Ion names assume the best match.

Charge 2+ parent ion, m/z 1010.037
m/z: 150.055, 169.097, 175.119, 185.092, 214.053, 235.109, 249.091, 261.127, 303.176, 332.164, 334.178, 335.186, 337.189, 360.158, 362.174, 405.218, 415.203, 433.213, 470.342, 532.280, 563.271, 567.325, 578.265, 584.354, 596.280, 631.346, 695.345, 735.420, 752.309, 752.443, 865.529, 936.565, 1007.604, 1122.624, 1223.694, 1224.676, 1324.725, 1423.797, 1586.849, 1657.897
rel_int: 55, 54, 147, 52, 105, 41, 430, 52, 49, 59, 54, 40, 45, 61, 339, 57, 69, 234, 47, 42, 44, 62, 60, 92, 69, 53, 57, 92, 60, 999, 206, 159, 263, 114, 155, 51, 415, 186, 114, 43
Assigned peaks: 752.44 (y(7)) | 249.09 (b(2)) | 1324.73 (y(13)) | 362.17 (b(3)) | 1007.60 (y(10)) | 433.21 (b(4)) | 865.53 (y(8)) | 1423.80 (y(14)) | 936.57 (y(9)) | 175.12 (y(1)) | 1122.62 (y(11)) | 1586.85 (y(15)) | 584.35 (y(5)) | 735.42 (y(7)-NH3) | 596.28 (b(5)) | 415.20 (b(4)-H2O) | 567.33 (y(5)-NH3) | 578.27 (b(5)-H2O) | 332.16 (internal-M(ox)LA) | 695.35 (b(6)) | 405.22 (a(4)) | 334.18 (a(3)) | 169.10 (internal-PA) | 631.35 (b(6)-CH4SO) | 185.09 (b(2)-CH4SO) | 261.13 (internal-M(ox)L) | 303.18 (y(2)) | 337.19 (internal-PAPA) | 1657.90 (y(16)) | 532.28 (b(5)-CH4SO) | 235.11 (internal-AY)
Likeliest peptide: TM(ox)LAYVTTDAAIPAPALQR
How sure: confident
Elemental formula: C89H147N23O28S
Backbone bonds with an ion: 13 of 18
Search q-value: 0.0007
Source protein: Arginine biosynthesis bifunctional protein ArgJ (argJ, A0A0K2GBD1)
Location: 187-205
Measured neutral mass: 2018.059 Da
Residues whose order the peaks leave open: T1-M2, P13-A14, P15-L17

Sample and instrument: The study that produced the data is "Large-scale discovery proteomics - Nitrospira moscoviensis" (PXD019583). The sample was sourced from Nitrospira moscoviensis. Conditions of this sample: strain: M-1; genome: NZ_CP011801.1; material: cells; medium: NOB mineral salts medium with nitrite; setting: membrane bioreactor, steady state; extract: membrane protein fraction (DDM solubilised). The proteins underwent trypsin digestion. What were the spectra measured on? Q Exactive.